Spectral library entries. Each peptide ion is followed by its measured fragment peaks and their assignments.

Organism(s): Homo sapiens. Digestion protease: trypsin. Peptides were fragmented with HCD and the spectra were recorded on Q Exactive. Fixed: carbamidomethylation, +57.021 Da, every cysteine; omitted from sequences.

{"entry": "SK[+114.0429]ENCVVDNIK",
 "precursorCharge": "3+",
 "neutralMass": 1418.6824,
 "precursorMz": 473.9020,
 "peak_list": [[102.056, 8, "imm(E)"], [110.072, 14], [115.051, 11], [116.017, 24], [120.081, 12], [129.066, 6], [129.103, 30, "y1-H2O"], [130.087, 16, "y1-NH3"], [132.077, 7], [133.044, 49, "imm(C(cam))"], [136.076, 7], [141.103, 17], [143.118, 14], [145.098, 7], [147.113, 33, "y1"], [156.077, 5], [162.022, 10], [169.098, 4], [171.113, 5], [171.150, 6], [173.093, 4], [175.119, 16], [179.049, 41], [185.165, 4], [186.124, 4], [189.160, 3], [197.129, 22], [199.145, 4], [200.140, 10], [201.124, 5], [204.135, 4], [214.119, 8], [215.103, 10], [215.139, 47], [218.172, 9], [225.124, 8], [226.083, 10], [228.135, 4], [230.078, 22], [232.112, 6], [243.110, 8], [243.134, 11], [244.093, 6], [255.620, 4], [260.107, 11], [260.197, 18, "y2"], [271.141, 10], [275.081, 4], [278.131, 3, "b4-H2O++"], [278.622, 5, "b4-NH3++"], [287.135, 19, "b4++"], [288.205, 4], [292.134, 6], [295.140, 5], [295.649, 19], [301.152, 4], [303.177, 4], [315.167, 4], [320.158, 5], [321.646, 4], [324.193, 3], [329.146, 47, "int VDN"], [330.178, 14, "b2"], [332.230, 22], [338.641, 5], [342.179, 3], [343.182, 5], [348.670, 14], [352.711, 8], [354.178, 4], [357.215, 6, "y3-NH3"], [359.241, 5], [367.151, 6, "b5++"], [374.241, 24, "y3"], [379.199, 4], [382.173, 7], [385.257, 4], [386.114, 3], [394.175, 8], [397.209, 4], [414.235, 16], [428.214, 5, "int VVDN"], [442.234, 7, "int VDNI"], [445.314, 17], [459.222, 9, "b3"], [472.240, 5, "y4-NH3"], [489.268, 40, "y4"], [511.216, 3], [514.227, 3], [556.237, 5, "b4-NH3"], [573.265, 11, "b4"], [588.337, 100, "y5"], [590.291, 8], [605.346, 34], [625.259, 4], [642.286, 10], [687.405, 13, "y6"], [704.414, 22], [716.269, 5, "b5-NH3"], [733.296, 18, "b5"]]}
Est. probability: 99%

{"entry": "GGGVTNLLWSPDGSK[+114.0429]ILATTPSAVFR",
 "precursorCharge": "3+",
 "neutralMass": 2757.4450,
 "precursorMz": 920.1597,
 "peak_list": [[101.072, 22], [110.072, 27], [120.081, 43, "imm(F)"], [129.103, 29], [130.066, 7], [130.087, 9], [133.044, 9], [136.076, 31], [141.103, 12], [143.118, 12, "int AV-CO"], [147.113, 13], [155.082, 11], [159.092, 16, "imm(W)"], [171.113, 10, "int AV"], [172.072, 10, "b3"], [175.119, 44, "y1"], [183.113, 8, "int VT-H2O"], [185.093, 8, "int SP"], [187.145, 22], [197.129, 7], [199.181, 12, "int LL-CO"], [200.140, 10, "int NL-CO"], [201.124, 13, "int VT"], [213.088, 9, "int PD"], [215.139, 11], [216.098, 26, "int TN"], [217.763, 20], [226.119, 10], [227.176, 9, "int LL"], [228.135, 20, "int NL"], [229.119, 7], [230.114, 10], [240.135, 9, "int GVT-H2O"], [242.150, 8], [243.146, 36, "a4"], [254.151, 12], [258.146, 9, "int GVT"], [270.109, 8, "int PDG"], [271.140, 15, "b4"], [272.173, 11], [273.120, 8], [274.121, 11, "int WS"], [288.203, 7], [311.208, 8], [322.188, 12, "y2"], [329.182, 29, "int TNL"], [341.218, 12, "int NLL"], [344.196, 9, "a5"], [352.125, 7], [354.178, 10, "b5-H2O"], [356.230, 8, "int K[+114.0429]I"], [372.188, 14, "b5"], [387.202, 8, "int LWS"], [421.256, 10, "y3"], [441.211, 9], [451.195, 17], [465.211, 10], [469.206, 23, "b6-NH3"], [500.285, 7, "int LLWS"], [524.263, 10], [554.296, 16], [564.282, 9], [579.331, 9, "y5"], [581.268, 7], [582.290, 35, "b7-NH3"], [599.277, 8, "int PDGSK[+114.0429]"], [599.325, 15], [659.354, 7, "y6-NH3"], [666.360, 7], [667.383, 10], [668.304, 7], [676.380, 100, "y6"], [686.303, 8], [695.375, 15, "b8-NH3"], [712.356, 23], [733.403, 9], [767.408, 14], [777.430, 36, "y7"], [799.395, 17], [825.451, 16], [865.462, 8], [870.471, 7], [878.476, 82, "y8"], [881.456, 10, "b9-NH3"], [887.483, 20, "y16++"], [887.982, 38, "y16++ isotope"], [896.487, 11], [898.483, 8, "b9"], [913.486, 11], [931.499, 18, "y9-H2O"], [937.512, 8], [949.513, 82, "y9"], [964.526, 12], [983.521, 9], [1024.535, 7], [1044.580, 8, "y10-H2O"], [1062.597, 75, "y10"], [1097.541, 8], [1098.558, 14], [1175.686, 23, "y11"]]}
Est. probability: 99%

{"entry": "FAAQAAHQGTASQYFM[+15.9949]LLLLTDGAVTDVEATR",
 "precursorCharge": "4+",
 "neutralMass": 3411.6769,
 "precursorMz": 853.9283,
 "peak_list": [[101.072, 19, "imm(Q)"], [110.072, 28, "imm(H)"], [120.081, 100, "imm(F)"], [129.103, 15], [130.087, 7], [136.076, 49, "imm(Y)"], [143.119, 15, "int AV-CO"], [147.113, 13], [157.134, 7], [159.092, 11], [169.134, 6], [171.113, 10, "int AV"], [173.129, 8, "int VT-CO"], [175.120, 33, "y1"], [180.063, 6], [181.097, 6], [183.113, 8, "int VT-H2O"], [183.149, 6], [185.165, 9], [187.108, 6], [187.145, 38, "int LT-CO"], [189.087, 6, "int TD-CO"], [191.118, 17, "a2"], [197.129, 8, "int LT-H2O"], [199.181, 17, "int LL-CO"], [200.103, 6, "int AQ"], [200.140, 11], [201.124, 16, "int VT"], [204.135, 7], [211.144, 7], [212.103, 6], [213.160, 8], [214.087, 7], [215.139, 19, "int LT"], [216.098, 6, "int SQ"], [217.083, 12, "int TD"], [219.113, 21, "b2"], [227.176, 16, "int LL"], [228.135, 12, "int GAV"], [229.119, 6, "int VE"], [233.165, 7], [242.150, 8], [243.096, 7], [244.092, 9, "int DGA"], [261.127, 8, "int M[+15.9949]L"], [261.160, 6], [271.140, 6, "int AAQ"], [274.104, 10, "int TDG"], [276.168, 9, "y2"], [288.204, 6], [290.150, 8, "b3"], [292.130, 15, "int QY"], [295.112, 10, "int FM[+15.9949]"], [302.412, 8], [318.178, 13], [327.131, 6], [341.219, 6], [347.204, 17, "y3"], [350.150, 6], [357.139, 6], [374.211, 6, "int M[+15.9949]LL"], [408.196, 9, "int FM[+15.9949]L"], [440.261, 7], [458.176, 6, "int YFM[+15.9949]"], [476.248, 17, "y4"], [500.358, 6], [504.257, 12], [505.261, 17], [541.284, 6], [571.265, 6], [575.317, 33, "y5"], [576.262, 10], [635.305, 8, "b13++"], [637.417, 8], [667.319, 6], [690.345, 28, "y6"], [716.836, 14, "b14++"], [717.337, 14, "b14++ isotope"], [756.335, 9], [757.334, 10], [781.361, 6, "b15-H2O++"], [790.364, 9, "b15++"], [791.392, 64, "y7"], [836.397, 6], [837.379, 9], [855.879, 6], [863.892, 9, "b16++"], [864.391, 16, "b16++ isotope"], [890.461, 30, "y8"], [920.432, 6, "b17++"], [920.934, 12, "b17++ isotope"], [961.497, 11, "y9"], [966.484, 8], [968.474, 9], [977.477, 7], [1018.519, 24, "y10"], [1054.506, 6, "b11"], [1081.558, 7], [1133.543, 12, "y11"], [1234.595, 15, "y12"]]}
Est. probability: 99%

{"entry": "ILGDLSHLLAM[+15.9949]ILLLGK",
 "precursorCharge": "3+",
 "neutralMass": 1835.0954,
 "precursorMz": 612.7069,
 "peak_list": [[110.072, 10, "imm(H)"], [120.081, 2], [129.103, 12, "y1-H2O"], [130.087, 5, "y1-NH3"], [136.076, 2], [143.119, 2], [147.113, 10, "y1"], [150.067, 2], [173.056, 1, "int GD"], [186.124, 7, "y2-H2O"], [197.104, 2, "int SH-CO"], [199.181, 100, "a2"], [199.196, 2], [201.124, 2, "int LS"], [204.135, 39, "y2"], [217.364, 2], [217.384, 4], [223.155, 2, "int HL-CO"], [225.099, 7, "int SH"], [227.176, 27, "b2"], [244.167, 2], [251.151, 5, "int HL"], [286.141, 8, "int LGD"], [293.714, 1], [302.401, 6], [317.219, 25, "y3"], [320.172, 3, "int LSH-H2O"], [332.165, 3, "int LAM[+15.9949]"], [338.183, 8, "int LSH"], [340.258, 2, "int ILL"], [355.163, 2], [371.229, 2], [403.434, 2], [414.046, 2], [430.303, 14, "y4"], [445.250, 2, "int LLAM[+15.9949]"], [451.268, 2, "int LSHL"], [477.741, 6], [482.236, 6], [492.223, 7], [494.335, 2], [502.284, 3], [510.232, 7], [520.285, 3], [534.283, 9], [543.388, 5, "y5"], [558.333, 2], [558.825, 4], [576.828, 5], [581.819, 2, "b11-H2O++"], [587.391, 2, "y11-CH4SO++"], [587.891, 4], [590.822, 4, "b11++"], [595.320, 6], [605.305, 3], [607.418, 2], [615.367, 2], [615.868, 2], [619.388, 6, "y11++"], [623.316, 16], [643.422, 2], [656.472, 4, "y6"], [662.903, 2, "y12++"], [671.421, 3], [673.428, 2], [687.954, 2], [695.394, 2], [708.406, 3, "a7"], [719.452, 2, "y13++"], [719.950, 3, "y13++ isotope"], [736.401, 12, "b7"], [739.511, 3, "y7-CH4SO"], [773.475, 10, "y15-CH4SO++"], [782.424, 3], [796.466, 2, "y15-H2O++"], [805.475, 14, "y15++"], [807.436, 4], [810.546, 6, "y8-CH4SO"], [830.018, 5, "y16-CH4SO++"], [849.485, 4, "b8"], [862.020, 8, "y16++"], [874.547, 6, "y8"], [920.522, 3], [923.635, 11, "y9-CH4SO"], [954.475, 5], [987.627, 10, "y9"], [1035.671, 2], [1036.713, 5, "y10-CH4SO"], [1067.560, 10], [1100.714, 5, "y10"], [1116.642, 4, "b11-CH4SO"], [1128.251, 1], [1173.776, 2, "y11-CH4SO"], [1180.642, 7, "b11"], [1229.731, 4, "b12-CH4SO"], [1237.768, 2, "y11"], [1293.729, 5, "b12"], [1406.811, 3, "b13"], [1407.083, 1], [1407.793, 2]]}
Est. probability: 99%

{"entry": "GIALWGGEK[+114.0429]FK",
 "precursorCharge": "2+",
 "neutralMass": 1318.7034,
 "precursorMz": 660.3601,
 "peak_list": [[101.072, 3], [102.056, 3, "imm(E)"], [107.274, 2], [110.072, 10], [112.088, 1], [120.081, 10, "imm(F)"], [129.067, 2], [129.103, 9, "y1-H2O"], [130.066, 3], [130.087, 5, "y1-NH3"], [132.081, 2], [136.076, 9], [141.103, 8], [143.118, 37, "a2"], [147.113, 8, "y1"], [157.134, 14, "int IA-CO"], [158.061, 4], [158.093, 2], [159.092, 21, "imm(W)"], [169.134, 3], [170.061, 2], [171.113, 58, "b2"], [173.093, 2], [173.129, 2], [175.119, 10], [183.113, 2], [185.129, 6, "int IA"], [185.165, 4], [187.087, 3], [187.145, 4], [189.088, 2], [197.129, 13], [199.181, 2], [200.140, 7], [201.124, 3], [213.160, 1], [215.139, 1], [217.083, 2], [225.124, 1], [228.135, 3], [229.119, 1], [233.166, 2], [239.176, 3], [240.135, 2], [242.150, 100, "b3"], [244.093, 2, "int GGE"], [244.109, 4, "int WG"], [251.151, 2], [253.191, 2], [272.176, 5, "int LW-CO"], [284.176, 2], [285.156, 2], [294.182, 5, "y2"], [298.119, 1], [299.171, 3], [300.172, 5, "int LW"], [301.130, 2, "int WGG"], [302.403, 2], [310.214, 4], [312.172, 3], [327.239, 11, "a4"], [354.178, 2, "int EK[+114.0429]-H2O"], [355.235, 9, "b4"], [357.196, 3, "int LWG"], [371.207, 2, "int ALW"], [372.189, 3, "int EK[+114.0429]"], [383.209, 7], [390.214, 4, "int K[+114.0429]F"], [401.178, 2], [428.231, 9, "int ALWG"], [429.209, 4, "int GEK[+114.0429]"], [460.735, 2], [468.299, 2], [474.733, 6, "y7-NH3++"], [483.247, 7, "y7++"], [486.232, 8, "int GGEK[+114.0429]"], [496.294, 5], [513.319, 3, "a5"], [519.258, 2, "int EK[+114.0429]F"], [531.291, 3], [536.321, 12, "y3"], [541.315, 6, "b5"], [576.278, 2, "int GEK[+114.0429]F"], [615.290, 2], [633.300, 7], [642.321, 6], [665.361, 4, "y4"], [672.312, 5], [722.385, 13, "y5"], [761.395, 2, "y6-H2O"], [779.407, 65, "y6"], [791.408, 3], [800.463, 2], [819.382, 5], [851.441, 2], [947.477, 3, "y7-H2O"], [948.467, 2, "y7-NH3"], [965.487, 48, "y7"], [1078.571, 6, "y8"], [1149.607, 5, "y9"]]}
Est. probability: 99%

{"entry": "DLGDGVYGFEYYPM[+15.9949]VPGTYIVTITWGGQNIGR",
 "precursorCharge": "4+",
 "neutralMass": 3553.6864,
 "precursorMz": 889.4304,
 "peak_list": [[101.072, 11, "imm(Q)"], [110.072, 14], [116.071, 5], [119.050, 6], [120.081, 28, "imm(F)"], [129.103, 11], [130.066, 11], [130.087, 6], [132.081, 5], [136.076, 100, "imm(Y)"], [143.119, 7, "int LG-CO"], [147.113, 12], [159.092, 56, "imm(W)"], [171.113, 5, "int LG"], [175.119, 37, "y1"], [181.098, 5], [183.113, 7], [187.145, 25, "int TI-CO"], [197.129, 6, "int VP"], [199.181, 6], [201.124, 29, "a2"], [212.103, 6], [213.087, 6], [215.139, 13, "int TI"], [217.538, 11], [217.551, 5], [227.176, 5], [228.135, 7, "int NI"], [229.119, 10, "b2"], [230.114, 9], [232.141, 19, "y2"], [234.145, 5], [238.119, 9, "int PGT-H2O"], [244.166, 21], [245.096, 39, "int PM[+15.9949]"], [256.130, 8, "int PGT"], [259.169, 8], [260.140, 7, "int TW-CO"], [286.141, 8, "b3"], [288.135, 10, "int TW"], [288.204, 18], [298.176, 6], [302.405, 5], [316.169, 9], [344.164, 23, "int PM[+15.9949]V"], [381.141, 12], [387.273, 5], [391.198, 6], [398.168, 6], [399.151, 11], [401.288, 24], [407.230, 7], [419.193, 11, "int PGTY"], [435.715, 6, "y8-NH3++"], [459.267, 6, "y4"], [504.283, 6], [509.202, 7], [527.213, 7], [529.270, 9], [532.278, 12, "int PGTYI"], [557.257, 10, "b6"], [588.312, 6], [610.247, 9], [613.338, 5], [628.258, 10], [631.349, 10, "int PGTYIV"], [637.417, 7], [644.349, 21, "y6"], [659.348, 7], [661.441, 6], [701.371, 79, "y7"], [714.382, 9], [720.322, 6, "b7"], [739.291, 8], [762.349, 8], [773.342, 7], [782.390, 5], [808.479, 8], [829.456, 11], [843.547, 6], [847.482, 9], [875.437, 10], [886.387, 7], [887.453, 34, "y8"], [907.543, 8], [930.502, 8], [960.560, 7], [988.500, 46, "y9"], [1020.631, 10], [1043.586, 6], [1053.453, 6, "b10"], [1057.542, 5], [1101.583, 7, "y10"], [1107.990, 6], [1149.677, 7], [1186.722, 6], [1202.631, 12, "y11"], [1216.519, 8, "b11"], [1250.717, 6], [1301.699, 7, "y12"]]}
Est. probability: 98%